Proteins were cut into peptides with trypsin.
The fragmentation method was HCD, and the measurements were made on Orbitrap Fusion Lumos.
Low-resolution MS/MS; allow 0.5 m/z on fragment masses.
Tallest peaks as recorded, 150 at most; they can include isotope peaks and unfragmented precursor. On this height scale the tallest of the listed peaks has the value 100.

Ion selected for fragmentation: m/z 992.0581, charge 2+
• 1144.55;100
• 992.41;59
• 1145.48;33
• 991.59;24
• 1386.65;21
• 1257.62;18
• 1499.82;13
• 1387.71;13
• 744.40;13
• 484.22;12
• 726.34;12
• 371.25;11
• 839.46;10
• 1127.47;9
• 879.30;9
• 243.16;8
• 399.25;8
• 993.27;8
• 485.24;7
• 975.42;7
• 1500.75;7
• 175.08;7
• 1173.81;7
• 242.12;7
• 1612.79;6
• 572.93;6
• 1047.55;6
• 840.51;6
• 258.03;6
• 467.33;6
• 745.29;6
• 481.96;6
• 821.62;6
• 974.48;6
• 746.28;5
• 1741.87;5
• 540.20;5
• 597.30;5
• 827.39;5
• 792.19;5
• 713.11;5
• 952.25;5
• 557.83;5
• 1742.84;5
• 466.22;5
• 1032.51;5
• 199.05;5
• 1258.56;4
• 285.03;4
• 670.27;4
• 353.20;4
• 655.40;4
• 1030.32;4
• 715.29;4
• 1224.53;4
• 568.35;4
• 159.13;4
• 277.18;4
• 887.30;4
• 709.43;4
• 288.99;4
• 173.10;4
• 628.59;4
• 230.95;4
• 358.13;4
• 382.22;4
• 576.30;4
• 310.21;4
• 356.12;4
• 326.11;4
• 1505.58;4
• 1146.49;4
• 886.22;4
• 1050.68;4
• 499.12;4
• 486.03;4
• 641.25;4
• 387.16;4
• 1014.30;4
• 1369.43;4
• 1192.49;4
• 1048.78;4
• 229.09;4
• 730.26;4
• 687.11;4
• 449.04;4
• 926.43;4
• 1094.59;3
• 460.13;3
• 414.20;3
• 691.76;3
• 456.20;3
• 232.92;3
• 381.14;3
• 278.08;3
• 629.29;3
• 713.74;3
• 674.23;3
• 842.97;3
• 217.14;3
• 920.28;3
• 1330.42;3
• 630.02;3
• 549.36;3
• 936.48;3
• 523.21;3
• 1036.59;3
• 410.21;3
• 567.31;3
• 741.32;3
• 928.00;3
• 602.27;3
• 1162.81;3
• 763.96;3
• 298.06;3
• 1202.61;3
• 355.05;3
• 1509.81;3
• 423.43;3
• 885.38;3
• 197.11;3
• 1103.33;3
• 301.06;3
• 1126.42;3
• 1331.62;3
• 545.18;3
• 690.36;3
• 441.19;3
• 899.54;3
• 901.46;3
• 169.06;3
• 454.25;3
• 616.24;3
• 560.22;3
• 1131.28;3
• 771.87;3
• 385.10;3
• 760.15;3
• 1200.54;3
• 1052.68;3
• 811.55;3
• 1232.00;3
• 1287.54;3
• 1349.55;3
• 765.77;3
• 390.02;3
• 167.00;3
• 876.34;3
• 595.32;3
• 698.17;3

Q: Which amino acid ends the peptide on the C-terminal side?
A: Arginine, i.e. R.

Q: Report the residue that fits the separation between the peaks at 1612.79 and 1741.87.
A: Delta = 129.08; match: glutamate (E) (residue mass 129.04).

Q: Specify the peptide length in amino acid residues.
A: Length: 17 residues.

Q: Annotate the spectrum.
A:
y_1+	175.08
y_6+	674.23
y_9+	1047.55
y_10+	1144.55
y_11+	1257.62
y_12+	1386.65
y_13+	1499.82
y_14+	1612.79
y_15+	1741.87
b_2+	242.12
b_3+	371.25
b_4+	484.22
b_5+	597.30
b_6+	726.34
b_7+	839.46
b_8+	936.48
y_10-NH3+	1127.47
b_3-H2O+	353.20
b_4-H2O+	466.22
b_6-NH3+	709.43
a_7+	811.55
b_7+ isotope	840.51
y_10+ isotope	1145.48
y_11+ isotope	1258.56
y_12+ isotope	1387.71
y_13+ isotope	1500.75
y_15+ isotope	1742.84

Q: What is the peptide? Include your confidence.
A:
#1 LKELIELPPFEIVTGER (prob. 99%)